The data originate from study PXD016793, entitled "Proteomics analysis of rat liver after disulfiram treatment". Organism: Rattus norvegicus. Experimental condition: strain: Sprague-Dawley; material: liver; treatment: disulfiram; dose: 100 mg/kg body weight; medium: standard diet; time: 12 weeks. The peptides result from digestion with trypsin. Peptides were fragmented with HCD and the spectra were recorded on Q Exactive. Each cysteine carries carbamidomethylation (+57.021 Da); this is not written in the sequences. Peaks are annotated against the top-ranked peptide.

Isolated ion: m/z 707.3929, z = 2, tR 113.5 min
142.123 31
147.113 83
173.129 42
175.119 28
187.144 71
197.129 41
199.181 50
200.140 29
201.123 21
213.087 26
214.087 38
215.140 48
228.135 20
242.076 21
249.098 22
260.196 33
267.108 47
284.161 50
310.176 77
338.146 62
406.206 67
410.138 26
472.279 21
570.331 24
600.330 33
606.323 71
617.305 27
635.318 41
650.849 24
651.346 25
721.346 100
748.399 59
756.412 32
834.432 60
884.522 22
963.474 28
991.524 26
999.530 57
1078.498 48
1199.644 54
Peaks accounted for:
ion	m/z
y1	147.113
y2	310.176
a2	187.144
y7	999.530
y9	1199.644
b3-H2O	284.161
b2	215.140
b2-H2O	197.129
y9++	600.330
y5	756.412
b8	991.524
y10++ 13C	651.346
y4	570.331
y10++	650.849
First choice: LTSIDKWFLYK 99%
Modifications: none
Calculated mass: 1412.7704 Da
Precursor mass error: +0.6 ppm
Backbone bonds with an ion: 8 of 10
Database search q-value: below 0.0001
Source protein: Carbamoyl-phosphate synthase [ammonia], mitochondrial (Cps1, P07756)
Residues: 870-880
Residues the ladder does not order: S3-I4, D5-K6